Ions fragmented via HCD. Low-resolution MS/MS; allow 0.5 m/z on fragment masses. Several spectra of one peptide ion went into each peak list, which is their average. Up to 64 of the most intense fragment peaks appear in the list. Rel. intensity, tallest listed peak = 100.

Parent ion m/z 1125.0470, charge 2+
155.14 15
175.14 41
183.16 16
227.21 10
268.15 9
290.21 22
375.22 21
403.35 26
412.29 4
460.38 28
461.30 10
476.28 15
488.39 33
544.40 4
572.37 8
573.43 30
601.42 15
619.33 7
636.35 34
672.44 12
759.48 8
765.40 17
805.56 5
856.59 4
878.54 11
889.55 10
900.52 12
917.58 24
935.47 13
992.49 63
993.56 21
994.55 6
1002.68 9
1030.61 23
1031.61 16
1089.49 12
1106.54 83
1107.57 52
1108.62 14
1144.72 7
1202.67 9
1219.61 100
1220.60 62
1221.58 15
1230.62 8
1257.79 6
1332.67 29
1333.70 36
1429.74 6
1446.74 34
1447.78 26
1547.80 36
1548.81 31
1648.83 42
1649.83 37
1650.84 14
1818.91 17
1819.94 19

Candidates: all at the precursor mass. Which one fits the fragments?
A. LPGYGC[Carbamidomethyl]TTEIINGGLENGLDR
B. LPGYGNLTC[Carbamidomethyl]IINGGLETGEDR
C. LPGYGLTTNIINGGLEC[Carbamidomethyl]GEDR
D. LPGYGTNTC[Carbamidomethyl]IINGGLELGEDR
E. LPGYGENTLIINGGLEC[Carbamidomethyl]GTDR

(C)

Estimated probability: 99%
Identified fragments: 175.14 (y_1); 183.16 (a_2); 268.15 (b_3); 290.21 (y_2); 403.35 (a_4); 460.38 (a_5); 476.28 (y_4); 488.39 (b_5); 573.43 (a_6); 601.42 (b_6); 619.33 (y_5-NH3); 636.35 (y_5); 765.40 (y_6); 878.54 (y_7); 889.55 (a_9); 900.52 (b_9-NH3); 917.58 (b_9); 935.47 (y_8); 992.49 (y_9); 993.56 (y_9 isotope); 1002.68 (a_10); 1030.61 (b_10); 1031.61 (b_10 isotope); 1089.49 (y_10-NH3); 1106.54 (y_10); 1107.57 (y_10 isotope); 1202.67 (y_11-NH3); 1219.61 (y_11); 1220.60 (y_11 isotope); 1257.79 (b_12); 1332.67 (y_12); 1429.74 (y_13-NH3); 1446.74 (y_13); 1447.78 (y_13 isotope); 1547.80 (y_14); 1548.81 (y_14 isotope); 1648.83 (y_15); 1649.83 (y_15 isotope); 1818.91 (y_17); 1819.94 (y_17 isotope)